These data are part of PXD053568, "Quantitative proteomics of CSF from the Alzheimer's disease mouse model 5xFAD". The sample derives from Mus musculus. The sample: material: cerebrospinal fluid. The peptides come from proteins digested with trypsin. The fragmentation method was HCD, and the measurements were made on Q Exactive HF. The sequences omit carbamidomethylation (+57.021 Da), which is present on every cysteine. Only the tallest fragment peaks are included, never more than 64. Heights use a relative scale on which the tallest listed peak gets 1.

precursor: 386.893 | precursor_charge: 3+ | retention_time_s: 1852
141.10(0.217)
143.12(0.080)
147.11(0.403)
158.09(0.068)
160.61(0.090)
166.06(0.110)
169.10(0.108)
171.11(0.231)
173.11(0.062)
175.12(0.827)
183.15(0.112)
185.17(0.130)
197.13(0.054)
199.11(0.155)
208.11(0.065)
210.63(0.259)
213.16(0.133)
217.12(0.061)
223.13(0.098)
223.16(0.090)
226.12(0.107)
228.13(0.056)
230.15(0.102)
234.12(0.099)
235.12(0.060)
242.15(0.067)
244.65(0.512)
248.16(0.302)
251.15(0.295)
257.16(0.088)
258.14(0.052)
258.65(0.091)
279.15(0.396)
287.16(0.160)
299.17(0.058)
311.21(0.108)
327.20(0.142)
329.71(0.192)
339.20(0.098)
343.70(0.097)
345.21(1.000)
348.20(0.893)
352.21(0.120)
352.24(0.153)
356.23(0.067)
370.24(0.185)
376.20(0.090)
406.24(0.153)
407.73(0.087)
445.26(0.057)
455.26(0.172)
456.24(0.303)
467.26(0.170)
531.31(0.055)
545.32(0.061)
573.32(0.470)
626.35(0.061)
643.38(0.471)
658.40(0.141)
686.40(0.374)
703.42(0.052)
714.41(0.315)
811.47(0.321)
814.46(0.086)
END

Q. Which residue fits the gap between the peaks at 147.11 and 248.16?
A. The residue matching the gap of 101.05 is threonine (T), residue mass 101.05.

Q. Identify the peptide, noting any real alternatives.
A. PIHPAGLQPTK
Probability correct: 99%

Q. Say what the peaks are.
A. 345.21 -> y3+, 348.20 -> b3+, 643.38 -> y6+, 573.32 -> b6+, 147.11 -> y1+, 686.40 -> b7+, 811.47 -> y8+, 714.41 -> y7+, 456.24 -> y4-NH3+, 248.16 -> y2+, 251.15 -> int IH, 171.11 -> int GL, 141.10 -> int PA-CO, 455.26 -> y4-H2O+, 467.26 -> int PAGLQ, 287.16 -> b6++, 199.11 -> int PT, 406.24 -> y8++, 327.20 -> y3-H2O+, 658.40 -> a7+, 183.15 -> a2+, 169.10 -> int PA, 226.12 -> int QP, 230.15 -> y2-H2O+, 223.13 -> b4++, 339.20 -> int LQP, 343.70 -> b7++, 258.65 -> b5++, 223.16 -> int IH-CO, 407.73 -> b8++, 814.46 -> b8+, 143.12 -> int GL-CO, 242.15 -> int LQ, 173.11 -> y3++, 626.35 -> y6-NH3+, 545.32 -> a6+, 235.12 -> int HP, 299.17 -> int GLQ, 445.26 -> b4+, 228.13 -> y4-H2O++, 531.31 -> y10++

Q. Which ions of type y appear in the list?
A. y1, y2, y3, y6, y7, y8 and y10.

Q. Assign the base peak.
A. m/z 345.21 corresponds to y3+, i.e. the last 3 residues (PTK), charge 1+.

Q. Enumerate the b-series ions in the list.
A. b3, b4, b5, b6, b7 and b8.

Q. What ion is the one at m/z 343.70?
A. Assignment for m/z 343.70: b7++, i.e. the first 7 residues (PIHPAGL), charge 2+.